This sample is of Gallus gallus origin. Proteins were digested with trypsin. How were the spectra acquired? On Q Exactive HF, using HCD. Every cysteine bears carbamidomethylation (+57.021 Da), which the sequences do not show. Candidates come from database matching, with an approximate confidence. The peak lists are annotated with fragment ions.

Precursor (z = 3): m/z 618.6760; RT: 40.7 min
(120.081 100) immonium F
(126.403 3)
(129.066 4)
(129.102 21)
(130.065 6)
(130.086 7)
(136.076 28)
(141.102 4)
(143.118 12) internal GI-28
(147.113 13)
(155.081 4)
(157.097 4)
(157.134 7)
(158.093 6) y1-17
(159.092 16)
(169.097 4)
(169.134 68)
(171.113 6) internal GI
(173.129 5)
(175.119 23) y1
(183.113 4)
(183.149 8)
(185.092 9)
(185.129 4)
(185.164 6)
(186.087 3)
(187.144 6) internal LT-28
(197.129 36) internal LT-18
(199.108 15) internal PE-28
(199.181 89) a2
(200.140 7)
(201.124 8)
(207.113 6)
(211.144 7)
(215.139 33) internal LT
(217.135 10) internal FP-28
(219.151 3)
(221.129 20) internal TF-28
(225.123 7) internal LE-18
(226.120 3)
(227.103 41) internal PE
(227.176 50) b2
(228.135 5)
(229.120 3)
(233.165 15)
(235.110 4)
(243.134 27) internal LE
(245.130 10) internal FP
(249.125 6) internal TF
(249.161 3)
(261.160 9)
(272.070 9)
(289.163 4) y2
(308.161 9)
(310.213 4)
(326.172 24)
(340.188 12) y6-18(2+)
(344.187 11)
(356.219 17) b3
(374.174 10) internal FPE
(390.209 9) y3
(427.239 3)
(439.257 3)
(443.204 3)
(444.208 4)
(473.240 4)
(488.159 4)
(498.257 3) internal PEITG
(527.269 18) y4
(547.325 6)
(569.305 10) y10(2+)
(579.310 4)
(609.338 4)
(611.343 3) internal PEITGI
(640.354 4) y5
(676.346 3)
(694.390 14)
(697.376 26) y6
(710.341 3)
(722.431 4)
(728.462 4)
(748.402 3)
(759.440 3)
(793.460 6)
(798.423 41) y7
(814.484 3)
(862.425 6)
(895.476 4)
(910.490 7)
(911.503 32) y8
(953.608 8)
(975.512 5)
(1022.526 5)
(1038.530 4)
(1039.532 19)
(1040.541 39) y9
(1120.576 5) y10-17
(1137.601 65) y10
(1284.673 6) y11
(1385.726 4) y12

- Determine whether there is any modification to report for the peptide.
  The answer is no.

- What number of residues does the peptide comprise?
  Peptide length = 16 residues.

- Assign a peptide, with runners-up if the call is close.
  LLELTFPEITGIHTNR
Confidence: 99%